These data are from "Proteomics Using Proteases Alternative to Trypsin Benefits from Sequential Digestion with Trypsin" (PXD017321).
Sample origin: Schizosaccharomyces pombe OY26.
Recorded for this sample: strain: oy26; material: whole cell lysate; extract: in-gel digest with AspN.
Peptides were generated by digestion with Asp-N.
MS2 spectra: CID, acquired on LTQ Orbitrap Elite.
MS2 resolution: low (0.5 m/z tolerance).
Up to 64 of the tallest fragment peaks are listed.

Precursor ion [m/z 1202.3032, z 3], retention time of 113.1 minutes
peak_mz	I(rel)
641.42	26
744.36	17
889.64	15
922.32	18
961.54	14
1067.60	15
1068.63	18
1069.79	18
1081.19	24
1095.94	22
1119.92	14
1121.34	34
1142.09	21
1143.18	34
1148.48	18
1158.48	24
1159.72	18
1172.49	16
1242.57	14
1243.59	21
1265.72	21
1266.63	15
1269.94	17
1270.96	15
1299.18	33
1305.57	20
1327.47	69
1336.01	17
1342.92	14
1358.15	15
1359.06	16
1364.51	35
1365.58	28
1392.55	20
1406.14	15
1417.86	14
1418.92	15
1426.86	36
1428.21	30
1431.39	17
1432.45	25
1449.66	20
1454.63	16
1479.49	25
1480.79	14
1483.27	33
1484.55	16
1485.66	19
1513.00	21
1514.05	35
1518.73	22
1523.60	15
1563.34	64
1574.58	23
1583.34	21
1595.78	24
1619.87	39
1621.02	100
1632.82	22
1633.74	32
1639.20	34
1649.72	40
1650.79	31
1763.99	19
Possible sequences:
1. DLIVEAINKAGYEGKIKIGLDVASSEFYVDGKY, probability 0.90
PTMs: none; Chemical formula: C165H258N38O52; Calculated mass: 3603.8712 Da; Explained intensity: 32%; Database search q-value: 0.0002; Protein match: Enolase 1-1 (eno101, P40370); Residues: 226-258; Taxon: Schizosaccharomyces pombe
Fragment ions: 641.42 -> b6 | 744.36 -> y6 | 922.32 -> b17^2 | 1067.60 -> b10 | 1121.34 -> b21^2 | 1142.09 -> b32^3 | 1265.72 -> y11 | 1266.63 -> y11+i | 1269.94 -> y23^2 | 1305.57 -> y24^2 | 1358.15 -> b26^2 | 1364.51 -> y12 | 1365.58 -> y12+i | 1431.39 -> b27^2 | 1479.49 -> y13 | 1513.00 -> b28^2 | 1518.73 -> y28^2 | 1619.87 -> b30^2 | 1632.82 -> y30^2 or y15-NH3 | 1649.72 -> y15 | 1650.79 -> y15+i